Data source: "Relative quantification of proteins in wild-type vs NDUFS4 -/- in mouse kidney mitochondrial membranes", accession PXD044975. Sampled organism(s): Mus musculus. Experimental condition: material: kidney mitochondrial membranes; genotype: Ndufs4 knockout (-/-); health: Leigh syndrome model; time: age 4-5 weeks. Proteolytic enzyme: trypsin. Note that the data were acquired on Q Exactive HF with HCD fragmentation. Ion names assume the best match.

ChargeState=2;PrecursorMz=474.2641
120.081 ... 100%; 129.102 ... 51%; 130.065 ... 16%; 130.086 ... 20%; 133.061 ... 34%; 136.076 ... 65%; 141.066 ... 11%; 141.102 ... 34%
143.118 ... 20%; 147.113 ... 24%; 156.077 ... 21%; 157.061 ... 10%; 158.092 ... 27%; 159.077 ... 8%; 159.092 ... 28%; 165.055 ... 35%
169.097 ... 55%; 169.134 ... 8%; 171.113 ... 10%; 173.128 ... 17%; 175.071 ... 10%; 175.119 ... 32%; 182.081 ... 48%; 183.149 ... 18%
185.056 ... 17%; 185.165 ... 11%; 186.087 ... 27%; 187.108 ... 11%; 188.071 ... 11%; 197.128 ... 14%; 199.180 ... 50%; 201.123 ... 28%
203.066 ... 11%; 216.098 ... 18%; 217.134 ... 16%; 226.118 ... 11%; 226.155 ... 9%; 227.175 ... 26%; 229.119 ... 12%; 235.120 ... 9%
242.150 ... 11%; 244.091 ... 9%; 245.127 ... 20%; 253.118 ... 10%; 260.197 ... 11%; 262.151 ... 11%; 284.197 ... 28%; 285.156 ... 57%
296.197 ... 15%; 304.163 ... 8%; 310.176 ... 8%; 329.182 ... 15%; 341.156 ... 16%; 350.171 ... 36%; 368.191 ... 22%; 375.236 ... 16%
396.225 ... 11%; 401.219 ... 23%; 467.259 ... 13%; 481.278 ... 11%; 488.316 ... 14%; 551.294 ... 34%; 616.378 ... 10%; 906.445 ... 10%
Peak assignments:
136.076	Imm-Y
158.092	a2
182.081	y1
186.087	b2
253.118	y2
285.156	b3
350.171	y3
481.278	b5-H2O
Possible sequences:
1) NAVITVPAY [0.99]
Modifications: none
Calculated mass: 946.5124 Da
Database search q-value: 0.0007
Termini: one end was not made by the enzyme
Residues whose order the peaks leave open: N1-A2, I4-V6